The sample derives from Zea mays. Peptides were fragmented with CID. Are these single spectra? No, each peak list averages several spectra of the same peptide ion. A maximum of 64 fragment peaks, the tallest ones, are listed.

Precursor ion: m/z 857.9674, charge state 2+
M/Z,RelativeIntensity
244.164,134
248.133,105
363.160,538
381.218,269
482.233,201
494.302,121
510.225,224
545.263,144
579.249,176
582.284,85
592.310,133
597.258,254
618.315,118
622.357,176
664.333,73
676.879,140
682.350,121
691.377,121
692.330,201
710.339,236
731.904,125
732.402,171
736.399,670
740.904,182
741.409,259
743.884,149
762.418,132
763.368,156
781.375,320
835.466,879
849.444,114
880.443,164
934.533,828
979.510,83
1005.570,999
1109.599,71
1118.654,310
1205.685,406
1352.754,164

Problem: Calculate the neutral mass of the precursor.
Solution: 1713.920 Da, found by subtracting 1.00728 from the m/z and multiplying the difference by 2.

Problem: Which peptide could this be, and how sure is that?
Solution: YAQFSLAVVNQIHPK
Confidence in the match: very high

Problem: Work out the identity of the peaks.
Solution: 244.164 -> y2; 363.160 -> b3; 381.218 -> y3; 482.233 -> a4; 494.302 -> y4; 510.225 -> b4; 579.249 -> b5-H2O; 597.258 -> b5; 622.357 -> y5; 676.879 -> y12(2+); 682.350 -> a6; 692.330 -> b6-H2O; 710.339 -> b6; 731.904 -> y13-H2O(2+); 732.402 -> y13-NH3(2+); 736.399 -> y6; 740.904 -> y13(2+); 741.409 -> y13(2+) isotope; 763.368 -> b7-H2O; 781.375 -> b7; 835.466 -> y7; 849.444 -> p-NH3(2+); 880.443 -> b8; 934.533 -> y8; 979.510 -> b9; 1005.570 -> y9; 1118.654 -> y10; 1205.685 -> y11; 1352.754 -> y12

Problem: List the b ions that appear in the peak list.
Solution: b3, b4, b5, b6, b7, b8 and b9.

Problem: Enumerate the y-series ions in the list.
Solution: y2, y3, y4, y5, y6, y7, y8, y9, y10, y11, y12 and y13.

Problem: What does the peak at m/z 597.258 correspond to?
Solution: The peak at m/z 597.258 is assigned to b5, which represents the first 5 residues (YAQFS), charge 1+.